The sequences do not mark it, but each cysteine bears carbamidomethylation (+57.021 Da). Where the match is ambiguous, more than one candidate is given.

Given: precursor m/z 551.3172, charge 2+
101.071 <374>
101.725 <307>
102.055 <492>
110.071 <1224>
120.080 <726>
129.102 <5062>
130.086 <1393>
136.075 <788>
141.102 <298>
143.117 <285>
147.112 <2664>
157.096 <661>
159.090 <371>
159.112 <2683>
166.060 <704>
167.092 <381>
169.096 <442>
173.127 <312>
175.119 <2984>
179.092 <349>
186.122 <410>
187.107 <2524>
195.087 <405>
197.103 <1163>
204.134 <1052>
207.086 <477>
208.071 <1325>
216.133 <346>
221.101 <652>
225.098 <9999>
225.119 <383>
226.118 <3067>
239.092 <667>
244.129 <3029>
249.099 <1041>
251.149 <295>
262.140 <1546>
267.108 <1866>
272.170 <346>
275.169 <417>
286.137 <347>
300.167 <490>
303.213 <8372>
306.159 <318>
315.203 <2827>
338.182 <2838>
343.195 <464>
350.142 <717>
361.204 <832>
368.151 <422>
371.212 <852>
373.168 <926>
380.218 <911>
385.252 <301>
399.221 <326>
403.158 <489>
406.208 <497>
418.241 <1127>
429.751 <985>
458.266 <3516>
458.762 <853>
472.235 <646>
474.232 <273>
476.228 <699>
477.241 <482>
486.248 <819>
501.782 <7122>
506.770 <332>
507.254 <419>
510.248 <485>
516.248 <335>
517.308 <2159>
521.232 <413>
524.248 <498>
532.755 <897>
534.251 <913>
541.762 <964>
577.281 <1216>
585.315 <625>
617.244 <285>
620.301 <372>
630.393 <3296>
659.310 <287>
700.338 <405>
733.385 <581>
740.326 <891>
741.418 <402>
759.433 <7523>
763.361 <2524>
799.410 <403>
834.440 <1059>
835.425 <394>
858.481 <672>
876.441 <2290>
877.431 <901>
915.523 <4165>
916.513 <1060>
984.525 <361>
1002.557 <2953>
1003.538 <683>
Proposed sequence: VSGVELVDKR
Confidence: confident
Precursor mass error: +0.8 ppm | Intensity explained: 53% | Bonds covered: 9 of 9 | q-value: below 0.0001 | Protein's organism: Marchantia polymorpha | Residues the ladder does not order: none
What each peak is: y1 = 175.119, y2 = 303.213, y3 = 418.241, y4 = 517.308, y5 = 630.393, y6 = 759.433, y6^2+ = 380.218, y7^2+ = 429.751, y8 = 915.523, y8^2+ = 458.266, y9 = 1002.557, y9^2+ = 501.782, b2 = 187.107, b3 = 244.129, b4 = 343.195, b5 = 472.235, b8 = 799.410, y6-H2O = 741.418, y6-H2O^2+ = 371.212, b2-H2O = 169.096, b3-H2O = 226.118, a2 = 159.112, a3 = 216.133, a4 = 315.203, int. GV-CO = 129.102, int. GV = 157.096, int. GVE = 286.137, int. GVEL = 399.221, immonium E = 102.055

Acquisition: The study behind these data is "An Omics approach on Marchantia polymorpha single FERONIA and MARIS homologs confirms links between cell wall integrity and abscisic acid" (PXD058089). Taxonomy: Marchantia polymorpha. Conditions of this sample: run type: fraction series; material: thallus with rhizoids; pooled conditions: Tak-1, Tak-2, Mpfer-1, Mpmri-1; extract: strong cation exchange fractionation; fraction: SCX fraction 8. Digestion was done with trypsin. MS instrument: Q Exactive Plus | fragmentation: HCD.